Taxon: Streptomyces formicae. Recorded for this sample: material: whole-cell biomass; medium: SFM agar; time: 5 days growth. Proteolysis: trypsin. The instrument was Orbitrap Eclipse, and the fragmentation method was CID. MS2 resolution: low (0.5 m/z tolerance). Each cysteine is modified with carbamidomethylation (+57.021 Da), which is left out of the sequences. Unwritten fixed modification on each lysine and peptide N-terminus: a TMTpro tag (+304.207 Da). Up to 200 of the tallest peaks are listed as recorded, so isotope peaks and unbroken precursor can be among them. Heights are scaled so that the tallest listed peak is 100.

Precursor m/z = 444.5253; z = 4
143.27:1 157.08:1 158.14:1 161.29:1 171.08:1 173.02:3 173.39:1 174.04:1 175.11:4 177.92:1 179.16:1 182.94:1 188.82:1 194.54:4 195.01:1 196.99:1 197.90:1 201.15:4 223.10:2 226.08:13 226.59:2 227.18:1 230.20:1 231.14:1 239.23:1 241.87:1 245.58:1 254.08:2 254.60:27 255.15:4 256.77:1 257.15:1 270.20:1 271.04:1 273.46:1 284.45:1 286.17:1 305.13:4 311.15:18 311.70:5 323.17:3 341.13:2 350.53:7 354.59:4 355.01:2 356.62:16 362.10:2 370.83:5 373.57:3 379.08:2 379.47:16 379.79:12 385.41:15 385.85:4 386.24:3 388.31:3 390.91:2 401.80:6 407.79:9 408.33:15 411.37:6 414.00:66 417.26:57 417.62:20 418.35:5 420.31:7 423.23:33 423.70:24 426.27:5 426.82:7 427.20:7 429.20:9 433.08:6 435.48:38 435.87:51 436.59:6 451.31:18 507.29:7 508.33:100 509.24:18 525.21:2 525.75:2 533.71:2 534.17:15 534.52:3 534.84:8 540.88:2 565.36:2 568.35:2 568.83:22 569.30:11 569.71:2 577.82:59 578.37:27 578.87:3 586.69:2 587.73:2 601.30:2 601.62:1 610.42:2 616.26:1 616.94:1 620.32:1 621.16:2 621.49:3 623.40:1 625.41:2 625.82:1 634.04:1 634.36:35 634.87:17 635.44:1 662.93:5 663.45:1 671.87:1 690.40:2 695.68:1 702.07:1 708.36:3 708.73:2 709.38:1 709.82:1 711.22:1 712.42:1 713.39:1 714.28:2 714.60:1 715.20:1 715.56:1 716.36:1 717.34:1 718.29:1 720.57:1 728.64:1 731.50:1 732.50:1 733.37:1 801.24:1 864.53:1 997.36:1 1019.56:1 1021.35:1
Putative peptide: RLPAHSTSLGK
Confidence in the match: 98%
Modified residues: only the fixed ones; Formula: C66[13C]14H137N19[15N]4O21; Intensity explained: 39%; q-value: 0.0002; Observed mass: 1774.072 Da
Matched peaks:
mz,ion
226.08,y1²⁺
254.60,y2²⁺
311.15,y3²⁺
356.62,b7³⁺
423.23,b9³⁺
451.31,y1
508.33,y2
509.24,y2 13C
534.17,b7²⁺
568.83,b8-H2O²⁺
577.82,b8²⁺
621.49,y3
634.36,b9²⁺
662.93,b10²⁺
708.36,y4